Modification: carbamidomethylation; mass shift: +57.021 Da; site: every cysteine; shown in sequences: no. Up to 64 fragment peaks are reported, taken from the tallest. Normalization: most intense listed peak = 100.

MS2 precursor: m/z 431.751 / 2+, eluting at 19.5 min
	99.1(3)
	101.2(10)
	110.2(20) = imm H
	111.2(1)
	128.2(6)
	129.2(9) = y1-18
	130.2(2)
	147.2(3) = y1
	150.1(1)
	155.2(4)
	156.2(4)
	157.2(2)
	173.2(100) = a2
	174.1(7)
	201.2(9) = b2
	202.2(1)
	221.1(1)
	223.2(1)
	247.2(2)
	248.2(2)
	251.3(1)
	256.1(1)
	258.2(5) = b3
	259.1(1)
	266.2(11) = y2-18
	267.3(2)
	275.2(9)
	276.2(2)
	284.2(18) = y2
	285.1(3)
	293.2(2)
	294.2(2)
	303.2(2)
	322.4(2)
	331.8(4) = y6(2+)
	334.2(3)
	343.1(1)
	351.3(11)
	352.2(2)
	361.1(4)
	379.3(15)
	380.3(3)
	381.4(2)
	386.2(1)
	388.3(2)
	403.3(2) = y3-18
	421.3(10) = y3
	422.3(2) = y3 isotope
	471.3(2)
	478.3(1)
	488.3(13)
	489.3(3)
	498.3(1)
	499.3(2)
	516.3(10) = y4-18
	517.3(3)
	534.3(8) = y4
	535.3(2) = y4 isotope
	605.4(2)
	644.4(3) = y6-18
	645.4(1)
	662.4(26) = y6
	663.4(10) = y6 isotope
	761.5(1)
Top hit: TVGALHHK 99%
Chemical formula: C38H63N13O10
Share of listed intensity explained: 63%
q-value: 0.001
Organism: Trypanosoma brucei
Observed mass: 861.487 Da
Stretches of unproven order: T1-V2

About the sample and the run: Organism: Trypanosoma brucei. The digest was prepared with trypsin. Recorded with HCD fragmentation (instrument: Orbitrap Fusion Lumos). Fragment m/z values are accurate only to about 0.5.